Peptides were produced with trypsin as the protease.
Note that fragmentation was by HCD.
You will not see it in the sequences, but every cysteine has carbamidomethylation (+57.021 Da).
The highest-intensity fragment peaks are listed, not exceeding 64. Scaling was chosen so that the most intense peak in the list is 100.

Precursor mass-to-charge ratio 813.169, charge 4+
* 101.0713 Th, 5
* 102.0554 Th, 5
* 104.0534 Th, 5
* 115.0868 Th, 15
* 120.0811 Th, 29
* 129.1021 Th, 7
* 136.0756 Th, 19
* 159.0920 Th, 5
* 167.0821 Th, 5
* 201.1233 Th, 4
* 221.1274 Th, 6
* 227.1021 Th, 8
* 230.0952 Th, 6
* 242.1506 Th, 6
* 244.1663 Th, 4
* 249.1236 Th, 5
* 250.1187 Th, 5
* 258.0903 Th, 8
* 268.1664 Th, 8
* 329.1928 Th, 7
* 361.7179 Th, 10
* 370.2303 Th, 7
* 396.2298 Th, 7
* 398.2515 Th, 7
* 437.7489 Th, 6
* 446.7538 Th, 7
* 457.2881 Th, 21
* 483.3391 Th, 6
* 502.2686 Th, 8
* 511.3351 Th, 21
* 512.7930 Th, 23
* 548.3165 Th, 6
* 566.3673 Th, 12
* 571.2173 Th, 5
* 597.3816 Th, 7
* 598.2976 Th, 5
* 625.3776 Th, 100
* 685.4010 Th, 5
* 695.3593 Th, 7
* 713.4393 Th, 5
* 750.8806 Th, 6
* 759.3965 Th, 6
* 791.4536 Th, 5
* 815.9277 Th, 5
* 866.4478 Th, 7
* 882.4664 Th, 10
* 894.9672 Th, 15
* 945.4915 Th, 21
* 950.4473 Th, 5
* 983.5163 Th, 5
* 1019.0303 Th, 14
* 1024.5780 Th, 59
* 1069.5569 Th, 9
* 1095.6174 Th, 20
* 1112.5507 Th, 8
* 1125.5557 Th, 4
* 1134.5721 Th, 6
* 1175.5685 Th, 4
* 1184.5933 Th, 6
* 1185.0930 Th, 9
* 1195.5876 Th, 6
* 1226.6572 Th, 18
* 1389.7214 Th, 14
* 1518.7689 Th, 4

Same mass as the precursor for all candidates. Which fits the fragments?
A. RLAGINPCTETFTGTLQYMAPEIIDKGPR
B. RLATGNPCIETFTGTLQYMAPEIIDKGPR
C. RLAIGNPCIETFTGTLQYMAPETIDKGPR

A
How many b and y ions does each candidate match? 25 for A, 19 for B and 8 for C.

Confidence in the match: near certain, 99%
Fragment annotation: y3 (329.1928), y4 (457.2881), y6 (685.4010), y9 (1024.5780), y9^2 (512.7930), y10 (1095.6174), y10^2 (548.3165), y11 (1226.6572), y12 (1389.7214), y12^2 (695.3593), y13^2 (759.3965), y14^2 (815.9277), y15^2 (866.4478), y16^2 (894.9672), y17^2 (945.4915), y18^2 (1019.0303), y19^2 (1069.5569), y21^2 (1184.5933), b4 (398.2515), b5 (511.3351), b6 (625.3776), b7^2 (361.7179), b8 (882.4664), b9 (983.5163), b10 (1112.5507), y20-NH3^2 (1125.5557), b11-H2O (1195.5876), b11-H2O^2 (598.2976), a5 (483.3391), a6 (597.3816), internal TF-CO (221.1274), internal PE (227.1021), internal PC-CO (230.0952), internal LQ (242.1506), internal TF (249.1236), internal PC (258.0903), immonium Q (101.0713), immonium E (102.0554), immonium M (104.0534), immonium F (120.0811), immonium Y (136.0756), y21^2 isotope (1185.0930)